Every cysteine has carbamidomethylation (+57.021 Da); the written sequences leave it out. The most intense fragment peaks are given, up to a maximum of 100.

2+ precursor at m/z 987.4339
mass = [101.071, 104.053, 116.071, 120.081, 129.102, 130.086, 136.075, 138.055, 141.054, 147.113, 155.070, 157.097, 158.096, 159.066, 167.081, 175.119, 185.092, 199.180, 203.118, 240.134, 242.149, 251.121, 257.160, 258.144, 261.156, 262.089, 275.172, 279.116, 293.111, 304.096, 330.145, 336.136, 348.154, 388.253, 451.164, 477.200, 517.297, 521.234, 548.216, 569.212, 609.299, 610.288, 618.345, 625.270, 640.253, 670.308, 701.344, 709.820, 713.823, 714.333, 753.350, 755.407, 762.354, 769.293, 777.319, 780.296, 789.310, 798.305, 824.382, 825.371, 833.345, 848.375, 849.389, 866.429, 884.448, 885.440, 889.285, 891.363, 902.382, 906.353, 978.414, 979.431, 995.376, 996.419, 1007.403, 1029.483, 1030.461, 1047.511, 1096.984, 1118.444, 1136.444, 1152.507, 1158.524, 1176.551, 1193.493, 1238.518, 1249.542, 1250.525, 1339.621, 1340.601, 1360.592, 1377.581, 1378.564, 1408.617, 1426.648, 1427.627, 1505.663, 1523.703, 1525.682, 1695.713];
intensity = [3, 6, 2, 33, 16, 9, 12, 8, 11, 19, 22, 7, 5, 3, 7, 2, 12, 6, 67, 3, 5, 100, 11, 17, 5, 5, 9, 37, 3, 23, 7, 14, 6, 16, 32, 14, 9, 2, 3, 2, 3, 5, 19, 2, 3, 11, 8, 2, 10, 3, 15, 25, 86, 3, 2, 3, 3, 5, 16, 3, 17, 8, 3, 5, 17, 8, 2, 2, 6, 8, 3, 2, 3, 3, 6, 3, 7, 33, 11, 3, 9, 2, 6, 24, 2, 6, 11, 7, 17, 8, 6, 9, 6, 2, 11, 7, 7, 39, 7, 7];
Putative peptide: FMGDPSYEYEHTELQK (99%)
Molecular formula: C88H124N20O30S
Monoisotopic mass: 1972.8513 Da
Precursor mass error: +1.0 ppm
Backbone bonds with an ion: 14 of 15
Protein: Radial spoke head protein 9 homolog (RSPH9, Q9H1X1)
Residues: 103-118
Protein's organism: Homo sapiens
Neutral mass: 1972.853 Da
Order taken from the database: F1-M2
Identified fragments: y1 = 147.113, y2 = 275.172, y3 = 388.253, y4 = 517.297, y5 = 618.345, y6 = 755.407, y7 = 884.448, y8 = 1047.511, y9 = 1176.551, y10 = 1339.621, y10 2+ = 670.308, y11 = 1426.648, y11 2+ = 713.823, y12 = 1523.703, y12 2+ = 762.354, y14 2+ = 848.375, b2 = 279.116, b3 = 336.136, b4 = 451.164, b5 = 548.216, b7 = 798.305, y1-H2O = 129.102, y1-NH3 = 130.086, y2-H2O = 257.160, y2-NH3 = 258.144, y7-H2O = 866.429, y8-H2O = 1029.483, y9-H2O = 1158.524, y11-H2O = 1408.617, y12-H2O 2+ = 753.350, b7-H2O = 780.296, a2 = 251.121, p-H2O 2+ = 978.414, internal PS-CO = 157.097, internal PS-H2O = 167.081, internal PS = 185.092, internal LQ = 242.149, internal YE = 293.111, internal MGD = 304.096, internal PSY-H2O = 330.145, internal PSY = 348.154, internal PSYE = 477.200, Q immonium = 101.071, M immonium = 104.053, F immonium = 120.081, Y immonium = 136.075

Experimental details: The biological source of the sample is Homo sapiens. Experimental condition: material: ejaculated spermatozoa. The digestion used trypsin. Fragmented using HCD.